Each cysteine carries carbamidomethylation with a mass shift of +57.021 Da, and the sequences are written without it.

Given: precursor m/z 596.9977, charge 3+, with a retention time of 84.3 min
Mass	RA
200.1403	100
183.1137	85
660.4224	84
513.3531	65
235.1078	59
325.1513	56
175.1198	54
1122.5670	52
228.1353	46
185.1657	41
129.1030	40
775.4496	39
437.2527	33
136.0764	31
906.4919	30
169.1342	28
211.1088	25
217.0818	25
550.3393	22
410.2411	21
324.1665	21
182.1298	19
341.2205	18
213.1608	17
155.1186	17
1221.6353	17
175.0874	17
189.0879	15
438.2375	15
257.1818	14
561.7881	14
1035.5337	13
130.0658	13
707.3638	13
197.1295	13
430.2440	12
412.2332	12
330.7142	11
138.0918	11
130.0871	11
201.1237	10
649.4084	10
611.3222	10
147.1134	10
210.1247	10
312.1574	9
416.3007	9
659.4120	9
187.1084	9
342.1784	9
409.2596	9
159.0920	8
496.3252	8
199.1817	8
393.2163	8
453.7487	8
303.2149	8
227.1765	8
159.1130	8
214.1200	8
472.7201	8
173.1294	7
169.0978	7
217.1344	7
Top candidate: QVNILVSEMDFPLKR, probability 99%
Precursor error: +6.1 ppm
Intensity explained: 66%
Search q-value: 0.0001
Organism: Kuenenia stuttgartiensis
Order taken from the database: Q1-V2
Ions assigned:
| m/z | ion |
|---|---|
| 200.1403 | a2 |
| 660.4224 | y5 |
| 513.3531 | y4 |
| 325.1513 | b3-NH3 |
| 175.1198 | y1 |
| 1122.5670 | y9 |
| 228.1353 | b2 |
| 185.1657 | internal-LV-CO |
| 775.4496 | y6 |
| 437.2527 | b4-H2O |
| 906.4919 | y7 |
| 211.1088 | b2-NH3 |
| 217.0818 | internal-SE |
| 550.3393 | b5-H2O |
| 324.1665 | b3-H2O |
| 341.2205 | internal-NIL |
| 213.1608 | internal-LV |
| 1221.6353 | y10 |
| 189.0879 | internal-SE-CO |
| 438.2375 | b4-NH3 |
| 257.1818 | y4^2+ |
| 561.7881 | y9^2+ |
| 1035.5337 | y8 |
| 330.7142 | y5^2+ |
| 649.4084 | b6-H2O |
| 611.3222 | y10^2+ |
| 210.1247 | b2-H2O |
| 416.3007 | y3 |
| 187.1084 | internal-VS |
| 342.1784 | b3 |
| 496.3252 | y4-NH3 |
| 199.1817 | internal-IL-CO |
| 453.7487 | y7^2+ |
| 303.2149 | y2 |
| 227.1765 | internal-IL |
| 159.1130 | internal-VS-CO |
| 214.1200 | internal-VN |
| 169.0978 | internal-VS-H2O |

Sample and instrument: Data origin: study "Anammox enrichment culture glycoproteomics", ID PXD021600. Organisms in this study: Candidatus Kuenenia stuttgartensis and Candidatus Brocadia sapporoensis. Digestion enzyme: trypsin. The spectra come from Q Exactive, and fragmentation was by HCD.